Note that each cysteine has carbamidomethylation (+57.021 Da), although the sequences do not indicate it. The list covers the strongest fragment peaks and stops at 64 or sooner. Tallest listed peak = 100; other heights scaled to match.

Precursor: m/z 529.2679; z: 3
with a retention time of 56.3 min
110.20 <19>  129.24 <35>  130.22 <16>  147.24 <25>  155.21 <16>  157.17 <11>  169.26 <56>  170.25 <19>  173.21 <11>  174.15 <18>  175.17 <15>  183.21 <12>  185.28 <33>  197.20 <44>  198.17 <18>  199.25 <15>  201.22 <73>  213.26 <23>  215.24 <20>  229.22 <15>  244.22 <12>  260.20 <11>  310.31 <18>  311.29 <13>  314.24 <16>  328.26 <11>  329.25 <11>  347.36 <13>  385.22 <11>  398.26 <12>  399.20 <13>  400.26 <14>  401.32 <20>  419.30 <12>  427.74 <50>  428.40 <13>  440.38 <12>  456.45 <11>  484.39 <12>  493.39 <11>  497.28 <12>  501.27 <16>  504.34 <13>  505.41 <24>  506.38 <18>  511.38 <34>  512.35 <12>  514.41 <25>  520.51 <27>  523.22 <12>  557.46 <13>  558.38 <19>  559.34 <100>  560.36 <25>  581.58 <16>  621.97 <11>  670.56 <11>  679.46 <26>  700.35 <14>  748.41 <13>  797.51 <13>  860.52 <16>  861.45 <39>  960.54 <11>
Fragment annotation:
m/z 147.24: y1 +K
m/z 347.36: y3 +TV
m/z 559.34: y5 +PD
m/z 501.27: y8++ +DHW[+3.9949]
m/z 621.97: y10++ +KL
m/z 679.46: y11++ +D
m/z 700.35: b6
m/z 419.30: b7++ +H
m/z 514.41: b8++ +W[+3.9949]
m/z 129.24: y1-H2O
m/z 505.41: b8-H2O++
m/z 201.22: a2
m/z 229.22: b2 or y2-NH3
m/z 110.20: imm. H
m/z 560.36: y5 isotope
Candidate: DLDKLDHW[+3.9949]PDTVK (probable, 90%)
Mods: oxidation to kynurenine on W8; Chemical formula: C70H108N18O24; Precursor mass error: +2.2 ppm; Intensity explained: 33%; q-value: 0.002; Neutral mass: 1584.782 Da; Residues whose order the peaks leave open: D1-L2, K4-L5, P9-D10, T11-V12

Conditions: Source species: Salmonella phage SPN3US. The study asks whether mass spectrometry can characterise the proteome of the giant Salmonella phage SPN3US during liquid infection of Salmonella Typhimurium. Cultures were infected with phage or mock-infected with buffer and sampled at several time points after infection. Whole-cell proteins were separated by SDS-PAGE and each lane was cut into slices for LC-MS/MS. The sample: material: cells; medium: M9CA medium with glucose. The protease here was trypsin. Run on Orbitrap Fusion Lumos. MS2 resolution: low (0.5 m/z tolerance).